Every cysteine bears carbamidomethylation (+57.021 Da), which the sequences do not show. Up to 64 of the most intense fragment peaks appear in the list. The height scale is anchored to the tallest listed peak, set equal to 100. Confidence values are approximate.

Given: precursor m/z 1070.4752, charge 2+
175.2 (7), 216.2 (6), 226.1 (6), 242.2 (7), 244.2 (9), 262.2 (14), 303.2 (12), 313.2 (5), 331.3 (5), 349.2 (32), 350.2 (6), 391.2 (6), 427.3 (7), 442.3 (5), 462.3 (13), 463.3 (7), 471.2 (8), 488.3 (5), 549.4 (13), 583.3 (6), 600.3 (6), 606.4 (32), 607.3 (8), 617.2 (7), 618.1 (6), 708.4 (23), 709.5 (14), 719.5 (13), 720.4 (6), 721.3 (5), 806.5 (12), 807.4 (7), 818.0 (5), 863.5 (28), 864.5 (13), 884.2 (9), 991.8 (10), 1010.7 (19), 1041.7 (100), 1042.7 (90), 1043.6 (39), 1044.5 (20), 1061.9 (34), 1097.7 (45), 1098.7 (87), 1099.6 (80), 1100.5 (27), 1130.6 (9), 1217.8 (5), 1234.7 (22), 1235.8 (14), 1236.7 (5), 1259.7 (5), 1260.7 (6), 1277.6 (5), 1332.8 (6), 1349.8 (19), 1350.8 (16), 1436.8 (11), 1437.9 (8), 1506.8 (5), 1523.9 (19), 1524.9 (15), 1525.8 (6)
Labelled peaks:
1097.7: y(11)
1061.9: precursor-H2O++
349.2: y(3)
606.4: y(6)
863.5: y(9)
1234.7: y(12)
1349.8: y(13)
1523.9: y(15)
1010.7: y(10)
1350.8: y(13) M+1
1524.9: y(15) M+1
262.2: y(2)
1235.8: y(12) M+1
549.4: y(5)
719.5: y(7)
462.3: y(4)
864.5: y(9) M+1
806.5: y(8)
1436.8: y(14)
991.8: y(19)++
884.2: y(17)++
244.2: y(2)-H2O
1130.6: b(11)
1437.9: y(14) M+1
471.2: b(5)-NH3
607.3: y(6) M+1
617.2: b(6)
242.2: b(3)-H2O
807.4: y(8) M+1
1260.7: b(12)-NH3
1332.8: y(13)-NH3
600.3: b(6)-NH3
720.4: y(7) M+1
350.2: y(3) M+1
331.3: y(3)-H2O
488.3: b(5)
1277.6: b(12)
1259.7: b(12)-H2O
818.0: y(16)-H2O++
Best match: ASTNNESSN(+0.98)HSFGSLGSLSDK
ID confidence: 90%
Modifications: deamidation on N9; Calculated mass: 2138.9352 Da; Precursor error: +0.3 ppm; Matched intensity: 47%; Bonds covered: 17 of 20; Source protein: Serine/threonine-protein kinase tousled-like 1 (TLK1, Q9UKI8); Residues: 87-107; Taxon: Homo sapiens; Residues the ladder does not order: A1-S2, T3-N4, D20-K21

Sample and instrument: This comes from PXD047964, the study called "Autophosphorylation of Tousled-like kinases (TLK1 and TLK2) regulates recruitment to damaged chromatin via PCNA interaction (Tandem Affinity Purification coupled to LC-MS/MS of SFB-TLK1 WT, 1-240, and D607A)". The material is from Homo sapiens. Conditions of this sample: strain: HEK293T; material: cells; treatment: tandem affinity purification with SFB-TLK1 bait; extract: streptavidin and S-protein affinity purified complexes. Digestion protease: trypsin. The instrument used was Orbitrap Fusion Lumos. Fragment masses are of low resolution, good to about 0.5 m/z.